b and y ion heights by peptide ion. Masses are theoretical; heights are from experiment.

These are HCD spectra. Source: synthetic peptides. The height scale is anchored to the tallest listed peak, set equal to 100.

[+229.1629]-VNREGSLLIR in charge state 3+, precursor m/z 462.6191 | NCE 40
- (175.1190,100.0) y1
- (288.2030,15.0) y2
- (300.1950,8.0) b3 2+
- (329.2386,24.0) b1
- (364.7163,3.0) b4 2+
- (393.2270,4.0) b5 2+
- (401.2871,27.0) y3
- (436.7430,34.0) b6 2+
- (443.2816,24.0) b2
- (472.2878,3.0) y8 2+
- (493.2850,42.0) b7 2+
- (514.3712,13.0) y4
- (529.3093,6.0) y9 2+
- (549.8271,21.0) b8 2+
- (601.4032,12.0) y5
- (606.3691,8.0) b9 2+
- (658.4246,28.0) y6
- (787.4672,18.0) y7
- (872.4788,5.0) b6
- (985.5628,9.0) b7
- (1098.6469,4.0) b8

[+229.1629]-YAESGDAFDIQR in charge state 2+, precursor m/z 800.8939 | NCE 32
- (175.1190,42.1) y1
- (303.1775,5.3) y2
- (393.2336,36.8) b1
- (416.2616,100.0) y3
- (464.2707,21.1) b2
- (531.2885,5.3) y4
- (593.3132,31.6) b3
- (680.3453,10.5) b4
- (737.3668,5.3) b5
- (749.3940,79.0) y6
- (852.3937,68.4) b6
- (921.4424,10.5) y8
- (923.4308,26.3) b7
- (1008.4745,31.6) y9
- (1070.4993,10.5) b8
- (1137.5171,15.8) y10
- (1185.5261,84.2) b9
- (1208.5542,31.6) y11
- (1298.6102,15.8) b10
- (1426.6688,15.8) b11

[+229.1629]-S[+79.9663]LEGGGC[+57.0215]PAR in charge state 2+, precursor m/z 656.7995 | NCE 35
- (175.1190,100.0) y1
- (343.2088,29.0) y3
- (397.1686,38.0) b1
- (503.2395,6.0) y4
- (560.2609,14.0) y5
- (639.2952,32.0) b3
- (674.3039,84.0) y7
- (753.3381,5.0) b5
- (803.3464,36.0) y8
- (916.4305,42.0) y9
- (970.3903,14.0) b7

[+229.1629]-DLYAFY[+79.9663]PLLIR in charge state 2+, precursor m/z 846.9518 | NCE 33
- (175.1190,99.0) y1
- (288.2030,44.0) y2
- (345.1971,100.0) b1
- (401.2871,26.0) y3
- (458.2812,64.0) b2
- (611.4239,30.0) y5
- (621.3445,66.0) b3
- (692.3817,45.0) b4
- (839.4501,44.0) b5
- (854.4536,11.0) y6
- (1001.5220,34.0) y7
- (1072.5591,46.0) y8
- (1082.4797,71.0) b6
- (1235.6224,45.0) y9
- (1292.6166,27.0) b8
- (1348.7065,33.0) y10
- (1405.7007,15.0) b9
- (1518.7847,23.0) b10

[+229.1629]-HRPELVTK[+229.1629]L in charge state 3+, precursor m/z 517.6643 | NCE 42
- (132.1019,6.0) y1
- (184.1182,2.0) b1 2+
- (262.1688,19.0) b2 2+
- (375.2164,63.0) b4 2+
- (431.7585,19.0) b5 2+
- (489.3598,47.0) y2
- (514.8313,2.0) y7 2+
- (523.3303,16.0) b2
- (531.8165,15.0) b7 2+
- (590.4075,100.0) y3
- (592.8818,7.0) y8 2+
- (689.4759,51.0) y4
- (749.4256,17.0) b4
- (802.5599,20.0) y5
- (862.5096,9.0) b5
- (931.6025,4.0) y6
- (961.5781,10.0) b6
- (1028.6553,31.0) y7
- (1062.6257,10.0) b7

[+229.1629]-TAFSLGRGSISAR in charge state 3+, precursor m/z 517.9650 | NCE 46
- (175.1190,100.0) y1
- (223.6397,1.0) y4 2+
- (246.1561,9.0) y2
- (331.2179,30.0) b1
- (333.1881,18.0) y3
- (373.7170,1.0) y7 2+
- (402.2550,70.0) b2
- (446.2722,11.0) y4
- (458.7698,3.0) y9 2+
- (481.7847,4.0) b7 2+
- (502.2858,9.0) y10 2+
- (510.2954,3.0) b8 2+
- (533.3042,11.0) y5
- (549.3234,61.0) b3
- (553.8114,17.0) b9 2+
- (575.8200,4.0) y11 2+
- (590.3256,46.0) y6
- (610.3535,7.0) b10 2+
- (611.3386,9.0) y12 2+
- (636.3555,55.0) b4
- (653.8694,6.0) b11 2+
- (689.3880,6.0) b12 2+
- (749.4395,9.0) b5
- (803.4482,2.0) y8
- (806.4610,7.0) b6
- (962.5621,3.0) b7
- (1003.5643,2.0) y10
- (1019.5836,4.0) b8
- (1106.6156,2.0) b9
- (1221.6698,3.0) y12

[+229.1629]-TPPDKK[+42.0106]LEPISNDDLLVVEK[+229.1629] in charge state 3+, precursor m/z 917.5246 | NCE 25
- (331.2179,8.0) b1
- (376.2757,35.0) y1
- (469.7791,5.0) b6 2+
- (505.3183,57.0) y2
- (526.3211,11.0) b7 2+
- (590.8424,31.0) b8 2+
- (604.3867,100.0) y3
- (639.3688,6.0) b9 2+
- (695.9108,21.0) b10 2+
- (703.4551,93.0) y4
- (768.4453,6.0) b5
- (785.9481,19.0) y12 2+
- (796.4483,4.0) b12 2+
- (816.5392,44.0) y5
- (853.9617,8.0) b13 2+
- (911.4752,22.0) b14 2+
- (929.6233,13.0) y6
- (938.5508,7.0) b6
- (968.0173,17.0) b15 2+
- (1024.5593,14.0) b16 2+
- (1044.6503,13.0) y7
- (1051.6349,12.0) b7
- (1074.0935,7.0) b17 2+
- (1180.6775,36.0) b8
- (1273.7201,9.0) y9
- (1277.7302,14.0) b9
- (1360.7521,12.0) y10
- (1570.8889,8.0) y12

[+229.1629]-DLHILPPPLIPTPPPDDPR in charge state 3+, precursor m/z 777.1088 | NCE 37
- (175.1190,8.0) y1
- (272.1717,100.0) y2
- (298.1737,13.0) b3 2+
- (345.1971,5.0) b1
- (348.6692,2.0) y6 2+
- (354.7157,8.0) b4 2+
- (387.1987,2.0) y3
- (397.1956,5.0) y7 2+
- (411.2578,9.0) b5 2+
- (458.2812,10.0) b2
- (459.7841,9.0) b6 2+
- (508.3105,2.0) b7 2+
- (595.3401,40.0) b3
- (599.2784,2.0) y5
- (613.3790,2.0) b9 2+
- (696.3311,4.0) y6
- (706.3826,1.0) y13 2+
- (708.4242,33.0) b4
- (754.9090,1.0) y14 2+
- (793.3839,9.0) y7
- (821.5082,44.0) b5
- (894.4316,2.0) y8
- (918.5610,2.0) b6
- (991.4843,23.0) y9
- (1104.5684,1.0) y10
- (1314.7052,2.0) y12
- (1411.7579,1.0) y13

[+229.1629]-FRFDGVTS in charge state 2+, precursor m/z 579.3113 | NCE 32
- (106.0499,2.0) y1
- (207.0975,11.0) y2
- (398.2212,100.0) b4 2+
- (426.7319,7.0) b5 2+
- (476.2661,8.0) b6 2+
- (526.7900,16.0) b7 2+
- (533.3397,2.0) b2
- (781.3839,1.0) y7
- (795.4351,3.0) b4
- (852.4565,3.0) b5
- (951.5250,6.0) b6
- (1052.5726,1.0) b7

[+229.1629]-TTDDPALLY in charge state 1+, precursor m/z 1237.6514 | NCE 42
- (331.2179,26.0) b1
- (432.2656,11.0) b2
- (547.2925,67.0) b3
- (662.3195,100.0) b4
- (759.3722,17.0) b5
- (830.4093,15.0) b6
- (943.4934,2.0) b7